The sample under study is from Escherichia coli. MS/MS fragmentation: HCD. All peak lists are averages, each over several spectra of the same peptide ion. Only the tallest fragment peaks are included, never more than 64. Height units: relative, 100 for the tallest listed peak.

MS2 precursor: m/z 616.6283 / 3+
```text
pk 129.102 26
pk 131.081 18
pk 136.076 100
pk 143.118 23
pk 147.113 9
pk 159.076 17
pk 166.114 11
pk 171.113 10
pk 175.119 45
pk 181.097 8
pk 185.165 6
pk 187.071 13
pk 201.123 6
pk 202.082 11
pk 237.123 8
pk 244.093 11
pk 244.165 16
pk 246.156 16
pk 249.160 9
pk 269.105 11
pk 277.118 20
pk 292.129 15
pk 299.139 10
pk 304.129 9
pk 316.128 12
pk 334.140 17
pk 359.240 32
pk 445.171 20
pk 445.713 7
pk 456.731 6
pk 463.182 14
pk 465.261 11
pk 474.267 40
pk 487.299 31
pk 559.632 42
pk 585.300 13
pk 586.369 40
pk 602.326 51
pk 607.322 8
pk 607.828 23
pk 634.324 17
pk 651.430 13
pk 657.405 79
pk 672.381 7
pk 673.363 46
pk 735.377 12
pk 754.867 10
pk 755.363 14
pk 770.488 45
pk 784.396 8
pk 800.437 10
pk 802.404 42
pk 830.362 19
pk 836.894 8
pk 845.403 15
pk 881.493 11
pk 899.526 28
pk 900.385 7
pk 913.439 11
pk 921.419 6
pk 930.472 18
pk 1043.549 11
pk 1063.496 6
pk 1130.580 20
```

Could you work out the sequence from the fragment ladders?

The 3+ precursor at m/z 616.6283 corresponds to a neutral mass of 1846.863 Da.

y series (read from the C-terminus; start 19.018, water plus a proton):
y1 175.119: +156.101 = R
y2 246.156: +71.037 = A
y3 359.240: +113.084 = L/I
y4 474.267: +115.027 = D
y5 602.326: +128.059 = Q
y6 673.363: +71.037 = A
y7 802.404: +129.041 = E
y8 930.472: +128.068 = Q
y9 1043.549: +113.077 = L/I
y10 1130.580: +87.031 = S
Gap from the last y ion to MH+: 717.29 = an unread stretch

From these steps alone: <717.29>SLQEAQDLAR. Each L may be isoleucine.

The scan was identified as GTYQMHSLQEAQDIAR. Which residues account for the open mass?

717.29: GTYQMH, 717.290 by calculation
Whole peptide: calculated 1846.863 Da, measured 1846.863.

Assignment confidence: 99%
Peak labels: a2+ at 131.081; immonium Y at 136.076; b2+ at 159.076; y1+ at 175.119; int SL at 201.123; int QD at 244.093; y2+ at 246.156; int MH at 269.105; int YQ at 292.129; b3-H2O+ at 304.129; y3+ at 359.240; y8-H2O++ at 456.731; y4+ at 474.267; y5-NH3+ at 585.300; y5+ at 602.326; y11++ at 634.324; y6+ at 673.363; y13-H2O++ at 754.867; y13-NH3++ at 755.363; y7-H2O+ at 784.396; y7+ at 802.404; y14-NH3++ at 836.894; y14++ at 845.403; y8-NH3+ at 913.439; y8+ at 930.472; y9+ at 1043.549; y10+ at 1130.580